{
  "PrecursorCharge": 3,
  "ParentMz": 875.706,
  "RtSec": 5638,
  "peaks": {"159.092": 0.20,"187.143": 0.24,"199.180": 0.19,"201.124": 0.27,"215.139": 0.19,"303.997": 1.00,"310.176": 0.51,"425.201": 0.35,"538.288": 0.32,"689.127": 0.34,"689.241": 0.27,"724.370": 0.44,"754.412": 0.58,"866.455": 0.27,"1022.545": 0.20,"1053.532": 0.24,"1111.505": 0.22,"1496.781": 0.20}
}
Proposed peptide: VTLDDSFM[+15.9949]ENC[+57.0215]DEDTLWLDYK
Confidence: 90%
Monoisotopic mass: 2624.0935 Da
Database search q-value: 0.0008
Taxon: Danio rerio
Peak assignments: 159.092 (imm(W)), 201.124 (b(2)), 310.176 (y(2)), 425.201 (y(3)), 538.288 (y(4)), 724.370 (y(5)), 1053.532 (y(8))

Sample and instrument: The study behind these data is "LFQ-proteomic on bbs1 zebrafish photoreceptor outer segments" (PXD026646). Organism(s): Danio rerio. Conditions of this sample: material: photoreceptor outer segments (retina); genotype: bbs1 knockout; time: adult, 5 months; extract: sucrose gradient enriched outer segments. Protein digestion was performed with trypsin. Fragmentation was carried out by HCD, with Q Exactive HF as the instrument.